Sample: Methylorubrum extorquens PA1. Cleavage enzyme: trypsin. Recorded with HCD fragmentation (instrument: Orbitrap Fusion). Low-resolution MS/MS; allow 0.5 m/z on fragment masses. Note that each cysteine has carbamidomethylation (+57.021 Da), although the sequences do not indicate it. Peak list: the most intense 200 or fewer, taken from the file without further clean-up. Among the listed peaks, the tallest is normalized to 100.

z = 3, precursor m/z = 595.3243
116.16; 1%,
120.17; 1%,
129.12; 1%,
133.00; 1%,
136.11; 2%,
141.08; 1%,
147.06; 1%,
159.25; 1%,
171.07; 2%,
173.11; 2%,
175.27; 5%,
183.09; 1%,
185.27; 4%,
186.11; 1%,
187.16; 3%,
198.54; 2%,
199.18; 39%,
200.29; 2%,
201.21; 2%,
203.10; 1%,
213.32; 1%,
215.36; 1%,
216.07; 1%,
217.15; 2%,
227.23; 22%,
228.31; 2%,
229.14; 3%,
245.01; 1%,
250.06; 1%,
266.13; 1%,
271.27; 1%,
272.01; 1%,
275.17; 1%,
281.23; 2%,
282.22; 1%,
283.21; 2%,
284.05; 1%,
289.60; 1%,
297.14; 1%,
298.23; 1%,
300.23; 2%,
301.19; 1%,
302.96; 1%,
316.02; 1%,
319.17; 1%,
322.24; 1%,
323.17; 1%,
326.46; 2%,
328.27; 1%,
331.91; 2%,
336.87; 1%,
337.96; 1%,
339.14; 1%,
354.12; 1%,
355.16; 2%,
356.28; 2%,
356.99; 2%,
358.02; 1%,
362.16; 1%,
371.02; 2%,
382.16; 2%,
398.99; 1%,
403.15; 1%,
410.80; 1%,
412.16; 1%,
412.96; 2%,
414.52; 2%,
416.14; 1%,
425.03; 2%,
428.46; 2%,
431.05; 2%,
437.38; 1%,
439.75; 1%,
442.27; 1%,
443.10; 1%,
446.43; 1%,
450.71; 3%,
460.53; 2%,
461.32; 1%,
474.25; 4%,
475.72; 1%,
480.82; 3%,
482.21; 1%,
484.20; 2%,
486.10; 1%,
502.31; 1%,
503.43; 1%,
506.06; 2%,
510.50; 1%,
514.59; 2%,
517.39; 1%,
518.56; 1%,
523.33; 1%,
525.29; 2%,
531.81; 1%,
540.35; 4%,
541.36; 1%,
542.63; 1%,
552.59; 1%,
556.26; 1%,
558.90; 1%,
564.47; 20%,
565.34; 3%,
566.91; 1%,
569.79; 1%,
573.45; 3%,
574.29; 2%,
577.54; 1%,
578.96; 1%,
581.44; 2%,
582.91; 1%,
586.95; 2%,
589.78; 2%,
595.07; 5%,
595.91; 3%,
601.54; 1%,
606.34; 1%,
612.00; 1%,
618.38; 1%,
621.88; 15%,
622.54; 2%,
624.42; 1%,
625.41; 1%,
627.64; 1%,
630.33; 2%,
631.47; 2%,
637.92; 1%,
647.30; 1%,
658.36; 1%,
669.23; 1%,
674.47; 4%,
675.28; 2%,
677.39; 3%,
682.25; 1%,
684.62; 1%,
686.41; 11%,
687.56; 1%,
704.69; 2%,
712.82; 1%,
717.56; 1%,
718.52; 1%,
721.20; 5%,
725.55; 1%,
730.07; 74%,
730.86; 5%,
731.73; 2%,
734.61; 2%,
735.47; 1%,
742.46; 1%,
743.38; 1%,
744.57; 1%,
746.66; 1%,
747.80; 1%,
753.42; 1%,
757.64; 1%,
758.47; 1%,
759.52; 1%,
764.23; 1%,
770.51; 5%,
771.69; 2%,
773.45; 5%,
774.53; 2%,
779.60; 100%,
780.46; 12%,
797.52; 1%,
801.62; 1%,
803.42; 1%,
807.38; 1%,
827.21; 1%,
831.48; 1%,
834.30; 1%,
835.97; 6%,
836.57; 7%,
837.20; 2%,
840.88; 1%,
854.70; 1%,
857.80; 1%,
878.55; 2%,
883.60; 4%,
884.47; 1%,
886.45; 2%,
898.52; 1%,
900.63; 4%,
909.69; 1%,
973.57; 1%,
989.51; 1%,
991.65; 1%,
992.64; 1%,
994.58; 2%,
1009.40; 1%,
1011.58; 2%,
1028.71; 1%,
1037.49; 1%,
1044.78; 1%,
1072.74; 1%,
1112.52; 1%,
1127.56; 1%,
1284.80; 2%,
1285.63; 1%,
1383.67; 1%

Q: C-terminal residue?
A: Arginine, i.e. R.

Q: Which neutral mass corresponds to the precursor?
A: (m/z − 1.00728) × 3 = 1782.951 Da.

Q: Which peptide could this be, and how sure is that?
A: LLVSEDVQPETLRER
Probability correct: 0.99
Not ruled out: none found

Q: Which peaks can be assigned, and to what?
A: 779.60 y13++, 730.07 y12++, 199.18 a2+, 227.23 b2+, 564.47 y9++, 621.88 y10++, 686.41 y11++, 835.97 y14++, 175.27 y1+, 674.47 y5+, 900.63 y7+, 573.45 y4+, 460.53 y3+

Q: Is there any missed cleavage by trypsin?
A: Yes: after R13 (1 in all).

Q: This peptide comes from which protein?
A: AAA+ ATPase domain-containing protein (TK0001_0669, A0A2N9AIX1), residues 232 to 246; it is shared, with other genes numbering 1.

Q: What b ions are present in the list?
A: b2.